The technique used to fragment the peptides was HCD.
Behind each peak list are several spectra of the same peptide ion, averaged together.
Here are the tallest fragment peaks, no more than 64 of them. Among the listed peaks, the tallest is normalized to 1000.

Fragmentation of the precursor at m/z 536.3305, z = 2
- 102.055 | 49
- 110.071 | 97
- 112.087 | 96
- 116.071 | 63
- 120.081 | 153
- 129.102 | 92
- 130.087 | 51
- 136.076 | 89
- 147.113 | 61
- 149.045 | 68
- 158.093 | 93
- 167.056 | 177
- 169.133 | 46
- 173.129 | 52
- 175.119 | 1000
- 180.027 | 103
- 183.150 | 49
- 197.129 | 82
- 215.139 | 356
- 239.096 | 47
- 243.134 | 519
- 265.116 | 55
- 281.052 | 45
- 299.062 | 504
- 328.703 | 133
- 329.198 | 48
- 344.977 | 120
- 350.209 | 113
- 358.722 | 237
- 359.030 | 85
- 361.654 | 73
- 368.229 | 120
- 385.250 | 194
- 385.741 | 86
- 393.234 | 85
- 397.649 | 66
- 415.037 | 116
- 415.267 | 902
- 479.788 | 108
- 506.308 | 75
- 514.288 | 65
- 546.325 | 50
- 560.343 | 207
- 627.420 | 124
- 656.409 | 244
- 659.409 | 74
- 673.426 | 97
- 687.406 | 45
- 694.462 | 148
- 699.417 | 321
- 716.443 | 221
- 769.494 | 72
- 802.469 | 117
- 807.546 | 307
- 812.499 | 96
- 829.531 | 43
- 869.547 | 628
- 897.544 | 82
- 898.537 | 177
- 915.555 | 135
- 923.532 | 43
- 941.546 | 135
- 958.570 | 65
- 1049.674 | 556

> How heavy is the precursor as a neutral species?
Neutral mass = 2 × (m/z − 1.00728) = 1070.646 Da.

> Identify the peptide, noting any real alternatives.
IEIPVLPLR + a sodium ion in place of a proton (+21.982 Da) (site open)
Confidence: very high

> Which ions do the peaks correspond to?
112.09 is imm(R-NH3); 158.09 is y1-NH3; 175.12 is y1; 265.12 is b2; 350.21 is a3; 368.23 is y3-NH3; 479.79 is y8++; 659.41 is a6; 687.41 is b6; 694.46 is y6; 807.55 is y7; 869.55 is a8; 897.54 is b8; 941.55 is y8-NH3; 958.57 is y8

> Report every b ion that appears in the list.
b2, b6 and b8.

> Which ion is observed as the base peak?
That's y1 at m/z 175.119, in other words the last residue (R), charge 1+.